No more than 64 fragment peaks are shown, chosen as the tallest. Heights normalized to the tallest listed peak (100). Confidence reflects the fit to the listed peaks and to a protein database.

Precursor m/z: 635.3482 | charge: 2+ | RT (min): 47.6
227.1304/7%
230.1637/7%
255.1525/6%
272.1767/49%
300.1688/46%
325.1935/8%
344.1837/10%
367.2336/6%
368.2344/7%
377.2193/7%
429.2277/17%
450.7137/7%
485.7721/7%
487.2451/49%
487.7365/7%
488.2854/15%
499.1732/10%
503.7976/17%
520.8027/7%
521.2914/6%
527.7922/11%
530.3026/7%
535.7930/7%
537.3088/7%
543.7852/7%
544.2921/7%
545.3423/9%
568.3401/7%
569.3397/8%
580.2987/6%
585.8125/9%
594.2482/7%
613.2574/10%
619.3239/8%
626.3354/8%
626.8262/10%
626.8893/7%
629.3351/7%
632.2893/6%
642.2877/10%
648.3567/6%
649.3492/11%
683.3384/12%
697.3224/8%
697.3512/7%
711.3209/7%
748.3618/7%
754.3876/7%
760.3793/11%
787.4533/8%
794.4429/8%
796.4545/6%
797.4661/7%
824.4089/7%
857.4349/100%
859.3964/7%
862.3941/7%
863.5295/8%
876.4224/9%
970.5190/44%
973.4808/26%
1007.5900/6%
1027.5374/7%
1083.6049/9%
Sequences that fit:
1) WILPGNDDLVK 0.90
Monoisotopic mass: 1268.6765 Da; Precursor mass error: +4.2 ppm; Explained intensity: 38%; Neutral mass: 1268.682 Da
Fragment annotation:
760.3793 y7
857.4349 y8 +P
429.2277 y8++
970.5190 y9 +L
485.7721 y9++
1083.6049 y10 +I
300.1688 b2 +WI
272.1767 a2
626.3354 p-H2O++
626.8262 p-NH3++

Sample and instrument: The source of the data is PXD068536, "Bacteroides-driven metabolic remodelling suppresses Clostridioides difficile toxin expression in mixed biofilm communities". The sample was obtained from Phocaeicola dorei CL02T00C15. Experimental condition: strain: CL02T00C15; medium: SAB+ broth. Digestion: trypsin. Note that the instrument was timsTOF Pro.